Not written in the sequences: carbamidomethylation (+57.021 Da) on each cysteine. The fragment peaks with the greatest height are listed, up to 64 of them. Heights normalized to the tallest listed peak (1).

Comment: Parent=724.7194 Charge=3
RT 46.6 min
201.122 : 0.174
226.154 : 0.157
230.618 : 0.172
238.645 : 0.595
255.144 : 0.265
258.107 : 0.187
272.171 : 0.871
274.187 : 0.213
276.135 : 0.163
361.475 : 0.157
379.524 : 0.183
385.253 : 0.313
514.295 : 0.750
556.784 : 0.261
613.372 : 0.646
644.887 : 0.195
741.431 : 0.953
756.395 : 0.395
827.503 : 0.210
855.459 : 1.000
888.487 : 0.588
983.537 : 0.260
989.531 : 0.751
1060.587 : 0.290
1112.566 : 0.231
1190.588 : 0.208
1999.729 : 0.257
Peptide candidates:
1) VVNRADTVQEATFQVELPR, 0.99
PTMs: none
Elemental formula: C94H154N28O31
Bond coverage: 11 of 18
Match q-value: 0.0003
Species: Rattus norvegicus
Neutral mass: 2171.136 Da
Fragment assignments:
855.459 → b8+
741.431 → y6+
272.171 → y2+
989.531 → y8+
514.295 → y4+
613.372 → y5+
888.487 → y7+
756.395 → b7+
385.253 → y3+
1060.587 → y9+
255.144 → y2-NH3+
556.784 → b10++
983.537 → b9+
1112.566 → b10+
258.107 → internal QE
201.122 → internal TV
276.135 → internal FQ

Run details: The specimen is from Rattus norvegicus. The sample: treatment: vehicle (DMSO); dose: 0 µM (1% DMSO); time: 24 h. Digestion: trypsin. Spectrometer: Q Exactive.